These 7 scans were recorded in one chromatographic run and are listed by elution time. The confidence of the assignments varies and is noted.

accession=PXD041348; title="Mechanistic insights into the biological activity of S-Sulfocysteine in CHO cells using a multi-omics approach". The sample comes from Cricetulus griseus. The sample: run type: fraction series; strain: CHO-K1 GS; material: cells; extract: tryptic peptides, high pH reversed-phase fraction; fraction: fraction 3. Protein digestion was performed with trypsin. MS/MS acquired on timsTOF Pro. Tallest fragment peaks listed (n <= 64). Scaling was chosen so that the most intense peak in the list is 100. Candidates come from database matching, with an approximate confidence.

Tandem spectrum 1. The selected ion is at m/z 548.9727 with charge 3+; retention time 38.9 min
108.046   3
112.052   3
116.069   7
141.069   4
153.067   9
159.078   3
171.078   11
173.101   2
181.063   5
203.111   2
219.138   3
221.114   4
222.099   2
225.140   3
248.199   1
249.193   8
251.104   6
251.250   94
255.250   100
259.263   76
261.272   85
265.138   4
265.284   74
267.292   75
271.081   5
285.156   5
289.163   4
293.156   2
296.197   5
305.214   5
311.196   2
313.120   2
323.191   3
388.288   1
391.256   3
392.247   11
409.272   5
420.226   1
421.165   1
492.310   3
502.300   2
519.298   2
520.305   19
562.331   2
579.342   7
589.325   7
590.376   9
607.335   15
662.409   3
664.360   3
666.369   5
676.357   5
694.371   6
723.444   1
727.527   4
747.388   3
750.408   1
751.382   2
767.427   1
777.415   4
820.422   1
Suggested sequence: [TMTpro]-SQSSTSTAGT[Dehydrated]K[TMTpro] (unlikely) / [TMTpro]-SQSST[Dehydrated]STAGTK[TMTpro] (unlikely)
Fragment matches, taking the likeliest candidate: b2 at 520.305, b3 at 607.335, b1 at 392.247, b3-H2O at 589.325, a3 at 579.342, b4 at 694.371, b4-H2O at 676.357, y3++ at 296.197, tag ion at 305.214, b5-H2O at 777.415, y4 at 662.409, a2 at 492.310, b2-H2O at 502.300

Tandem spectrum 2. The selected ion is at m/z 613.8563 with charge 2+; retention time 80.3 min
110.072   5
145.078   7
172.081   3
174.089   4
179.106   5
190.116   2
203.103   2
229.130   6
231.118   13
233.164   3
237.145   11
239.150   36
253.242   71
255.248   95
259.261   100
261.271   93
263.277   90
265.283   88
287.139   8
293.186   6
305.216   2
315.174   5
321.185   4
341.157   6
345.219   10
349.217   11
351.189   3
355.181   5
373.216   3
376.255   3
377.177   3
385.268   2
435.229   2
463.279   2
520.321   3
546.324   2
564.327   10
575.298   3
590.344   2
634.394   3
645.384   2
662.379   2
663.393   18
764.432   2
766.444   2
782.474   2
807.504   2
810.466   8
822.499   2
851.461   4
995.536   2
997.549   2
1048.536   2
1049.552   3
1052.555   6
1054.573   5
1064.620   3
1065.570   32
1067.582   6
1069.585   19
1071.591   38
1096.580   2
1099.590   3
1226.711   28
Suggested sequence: [TMTpro]-ASTVFIER (possible)
Fragment matches: parent at 1226.711, b4 at 663.393, b3 at 564.327, y2-NH3 at 287.139, b5 at 810.466, y7 at 851.461, b1 at 376.255, b4-H2O at 645.384, a5 at 782.474, tag ion at 305.216, b3-H2O at 546.324, y6 at 764.432, b2 at 463.279

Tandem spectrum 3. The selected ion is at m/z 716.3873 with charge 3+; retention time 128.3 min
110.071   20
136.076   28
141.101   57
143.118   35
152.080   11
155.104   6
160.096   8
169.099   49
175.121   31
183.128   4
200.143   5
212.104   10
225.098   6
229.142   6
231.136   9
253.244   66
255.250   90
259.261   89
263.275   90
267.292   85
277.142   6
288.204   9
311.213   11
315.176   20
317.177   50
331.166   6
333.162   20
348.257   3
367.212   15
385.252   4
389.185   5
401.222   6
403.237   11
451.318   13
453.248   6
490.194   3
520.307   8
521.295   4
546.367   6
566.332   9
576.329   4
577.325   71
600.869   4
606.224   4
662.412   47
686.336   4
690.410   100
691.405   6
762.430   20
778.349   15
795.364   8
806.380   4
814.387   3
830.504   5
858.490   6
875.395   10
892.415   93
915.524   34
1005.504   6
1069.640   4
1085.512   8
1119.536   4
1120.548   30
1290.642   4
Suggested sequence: [TMTpro]-AGSGIPAGINIPNYDDLR (confident)
Fragment matches: b5 at 690.410, y7 at 892.415, b4 at 577.325, a5 at 662.412, b8 at 915.524, y1 at 175.121, Imm-Y at 136.076, y6-NH3 at 778.349, y3 at 403.237, y7-NH3 at 875.395, y2 at 288.204, internal-PAGINI at 566.332, b3 at 520.307, y6 at 795.364, b7 at 858.490, internal-PAGIN at 453.248, y8 at 1005.504, a7 at 830.504, y6-H2O++ at 389.185, y9 at 1119.536, internal-PNYD at 490.194, a1 at 348.257

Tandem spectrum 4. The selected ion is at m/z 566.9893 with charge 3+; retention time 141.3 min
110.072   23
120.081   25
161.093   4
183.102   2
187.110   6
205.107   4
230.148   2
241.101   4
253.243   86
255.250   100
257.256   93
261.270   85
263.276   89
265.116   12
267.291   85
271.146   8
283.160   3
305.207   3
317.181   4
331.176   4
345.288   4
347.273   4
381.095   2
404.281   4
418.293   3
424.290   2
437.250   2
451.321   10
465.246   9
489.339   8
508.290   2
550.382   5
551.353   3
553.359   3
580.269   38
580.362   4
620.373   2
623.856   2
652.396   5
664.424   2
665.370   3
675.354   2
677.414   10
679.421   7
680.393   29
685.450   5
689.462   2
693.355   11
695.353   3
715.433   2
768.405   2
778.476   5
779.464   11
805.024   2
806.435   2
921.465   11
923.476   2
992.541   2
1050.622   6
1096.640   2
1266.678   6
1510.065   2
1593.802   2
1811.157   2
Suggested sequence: [TMTpro]-C[Carbamidomethyl]DILDVLDK[TMTpro] (likely)
Fragment matches: b2 at 580.269, b3 at 693.355, b5 at 921.465, y1 at 451.321, b1 at 465.246, y3 at 679.421, a3 at 665.370, y7-H2O++ at 551.353, b4 at 806.435, a1 at 437.250, b3-H2O at 675.354

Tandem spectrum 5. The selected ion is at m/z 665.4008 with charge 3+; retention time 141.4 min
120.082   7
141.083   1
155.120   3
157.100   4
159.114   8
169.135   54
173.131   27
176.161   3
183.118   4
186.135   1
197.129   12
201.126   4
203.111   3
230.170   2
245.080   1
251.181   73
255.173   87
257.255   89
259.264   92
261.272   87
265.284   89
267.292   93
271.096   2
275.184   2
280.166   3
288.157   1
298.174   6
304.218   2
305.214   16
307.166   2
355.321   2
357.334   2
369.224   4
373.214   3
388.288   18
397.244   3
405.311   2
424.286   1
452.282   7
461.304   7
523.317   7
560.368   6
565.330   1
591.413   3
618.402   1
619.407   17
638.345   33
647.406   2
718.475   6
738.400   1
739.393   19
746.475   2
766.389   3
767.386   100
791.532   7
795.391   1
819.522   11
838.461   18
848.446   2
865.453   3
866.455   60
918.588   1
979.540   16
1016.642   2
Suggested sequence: [TMTpro]-FADEVIPVTVS[Dehydrated]VK[TMTpro] (probable)
Fragment matches: b4 at 767.386, b5 at 866.455, b3 at 638.345, a4 at 739.393, a5 at 838.461, y3 at 619.407, tag ion at 305.214, b6 at 979.540, y5 at 819.522, b2 at 523.317, Imm-F at 120.082, b1 at 452.282, internal-PVT at 298.174, y4 at 718.475, internal-PVTV at 397.244, internal-PVT-H2O at 280.166, b5-H2O at 848.446, a1 at 424.286, y6 at 918.588, internal-PVTVS[Dehydrated]V at 565.330

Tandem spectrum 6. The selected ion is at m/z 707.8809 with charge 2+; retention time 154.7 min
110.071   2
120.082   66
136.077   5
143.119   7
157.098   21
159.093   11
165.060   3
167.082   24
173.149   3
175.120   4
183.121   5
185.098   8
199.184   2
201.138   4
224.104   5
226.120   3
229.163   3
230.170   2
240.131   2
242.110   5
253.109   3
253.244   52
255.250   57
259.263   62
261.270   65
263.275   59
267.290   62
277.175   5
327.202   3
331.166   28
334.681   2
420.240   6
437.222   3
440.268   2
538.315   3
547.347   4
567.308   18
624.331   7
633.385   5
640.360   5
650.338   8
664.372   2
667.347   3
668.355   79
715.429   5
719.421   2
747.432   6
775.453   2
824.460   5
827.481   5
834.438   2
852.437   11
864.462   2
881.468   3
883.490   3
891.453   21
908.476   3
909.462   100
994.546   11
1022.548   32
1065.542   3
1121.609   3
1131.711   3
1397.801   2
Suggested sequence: [TMTpro]-DFTPSGIVGAF (confident)
Fragment matches: b6 at 909.462, b3 at 668.355, Imm-F at 120.082, b7 at 1022.548, b6-H2O at 891.453, b2 at 567.308, b5 at 852.437, a7 at 994.546, b1 at 420.240, a3 at 640.360, internal-GIVG at 327.202, b8 at 1121.609, a6 at 881.468, b5-H2O at 834.438

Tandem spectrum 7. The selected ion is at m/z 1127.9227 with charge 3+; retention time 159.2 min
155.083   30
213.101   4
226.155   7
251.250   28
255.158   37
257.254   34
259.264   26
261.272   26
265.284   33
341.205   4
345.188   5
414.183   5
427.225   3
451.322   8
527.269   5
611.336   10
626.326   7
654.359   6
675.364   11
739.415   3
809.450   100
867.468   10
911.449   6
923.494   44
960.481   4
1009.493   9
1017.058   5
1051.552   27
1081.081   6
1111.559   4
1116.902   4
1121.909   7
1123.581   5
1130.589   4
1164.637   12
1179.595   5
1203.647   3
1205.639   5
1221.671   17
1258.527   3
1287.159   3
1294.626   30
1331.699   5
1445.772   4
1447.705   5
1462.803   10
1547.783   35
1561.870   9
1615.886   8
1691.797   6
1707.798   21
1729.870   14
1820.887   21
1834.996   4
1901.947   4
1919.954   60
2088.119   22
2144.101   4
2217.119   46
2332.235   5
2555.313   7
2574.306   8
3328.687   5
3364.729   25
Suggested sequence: [TMTpro]-SLC[Carbamidomethyl]TNELGDPGVC[Carbamidomethyl]LVLQGLQNPTC[Carbamidomethyl]K[TMTpro] (confident)
Fragment matches: y4 at 809.450, b15 at 1919.954, y5 at 923.494, b12 at 1547.783, b9 at 1294.626, internal-PG at 155.083, y6 at 1051.552, y16 at 2088.119, b13 at 1707.798, b14 at 1820.887, y8 at 1221.671, y7 at 1164.637, y9++ at 675.364, y8++ at 611.336, y10 at 1462.803, y11 at 1561.870, b6 at 1009.493, y1 at 451.322, b21-H2O at 2555.313, parent-H2O+++ at 1121.909, y9-H2O at 1331.699, internal-PGVC[Carbamidomethyl]L at 527.269, b8 at 1179.595, internal-PGVC[Carbamidomethyl] at 414.183, y18++ at 1130.589, b15-H2O at 1901.947, y13 at 1834.996, y10-NH3 at 1445.772, y8-H2O at 1203.647